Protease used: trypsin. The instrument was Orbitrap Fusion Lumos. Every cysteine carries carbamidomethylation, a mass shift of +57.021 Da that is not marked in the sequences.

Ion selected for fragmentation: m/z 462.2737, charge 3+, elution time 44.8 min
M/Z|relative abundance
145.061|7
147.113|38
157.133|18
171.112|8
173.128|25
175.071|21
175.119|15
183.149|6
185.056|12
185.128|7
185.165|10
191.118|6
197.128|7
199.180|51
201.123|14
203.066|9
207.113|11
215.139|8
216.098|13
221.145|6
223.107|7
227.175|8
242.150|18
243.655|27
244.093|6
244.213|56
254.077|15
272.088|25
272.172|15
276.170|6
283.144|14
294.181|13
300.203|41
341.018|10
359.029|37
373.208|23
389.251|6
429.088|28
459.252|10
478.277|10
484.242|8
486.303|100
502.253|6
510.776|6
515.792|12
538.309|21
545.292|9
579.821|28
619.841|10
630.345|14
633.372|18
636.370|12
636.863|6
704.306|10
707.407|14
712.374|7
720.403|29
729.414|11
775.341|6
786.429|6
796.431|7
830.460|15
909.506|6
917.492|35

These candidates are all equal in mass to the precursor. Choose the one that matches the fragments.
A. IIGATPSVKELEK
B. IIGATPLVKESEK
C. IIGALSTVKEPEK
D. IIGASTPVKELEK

C fits best. Matched b and y ions: 6 for A, 6 for B, 12 for C and 6 for D.

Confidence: 99%
Annotated peaks:
* 147.11 = y1
* 199.18 = a2
* 227.18 = b2
* 242.15 = internal IGA
* 373.21 = y3
* 459.25 = y8^2
* 484.24 = y4-H2O
* 502.25 = y4
* 515.79 = y9^2
* 579.82 = y11^2
* 630.35 = y5
* 636.37 = y12^2
* 729.41 = y6
* 830.46 = y7
* 917.49 = y8